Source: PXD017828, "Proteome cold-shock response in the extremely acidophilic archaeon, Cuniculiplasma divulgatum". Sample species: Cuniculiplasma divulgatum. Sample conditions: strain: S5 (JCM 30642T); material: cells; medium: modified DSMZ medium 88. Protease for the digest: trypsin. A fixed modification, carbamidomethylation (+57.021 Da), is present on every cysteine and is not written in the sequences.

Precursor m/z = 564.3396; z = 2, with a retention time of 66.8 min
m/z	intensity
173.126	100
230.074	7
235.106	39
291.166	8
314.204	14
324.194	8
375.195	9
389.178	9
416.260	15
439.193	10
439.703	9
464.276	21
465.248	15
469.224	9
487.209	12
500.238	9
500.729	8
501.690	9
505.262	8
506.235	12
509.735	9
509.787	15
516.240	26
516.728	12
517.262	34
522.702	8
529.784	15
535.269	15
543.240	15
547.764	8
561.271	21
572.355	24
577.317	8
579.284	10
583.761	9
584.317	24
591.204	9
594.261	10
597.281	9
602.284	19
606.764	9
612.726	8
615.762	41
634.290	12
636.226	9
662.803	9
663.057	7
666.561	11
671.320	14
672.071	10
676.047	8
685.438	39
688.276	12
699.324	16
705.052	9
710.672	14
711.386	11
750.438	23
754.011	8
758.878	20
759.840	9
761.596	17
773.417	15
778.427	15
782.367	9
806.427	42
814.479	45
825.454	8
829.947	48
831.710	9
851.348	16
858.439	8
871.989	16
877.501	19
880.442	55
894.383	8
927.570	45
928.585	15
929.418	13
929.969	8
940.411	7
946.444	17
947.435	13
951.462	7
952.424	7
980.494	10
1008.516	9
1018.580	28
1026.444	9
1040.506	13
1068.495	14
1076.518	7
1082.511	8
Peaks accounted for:
173.126 → a2
314.204 → b3
464.276 → y8(2+)
572.355 → y5
685.438 → y6
814.479 → y7
927.570 → y8
Peptide call: SLLELNLGIR
Estimated probability: 0.90
Modifications: none
Molecular formula: C50H90N14O15
Theoretical neutral mass: 1126.6710 Da
Precursor error: -5.6 ppm
Explained intensity: 19%
Bond coverage: 4 of 9
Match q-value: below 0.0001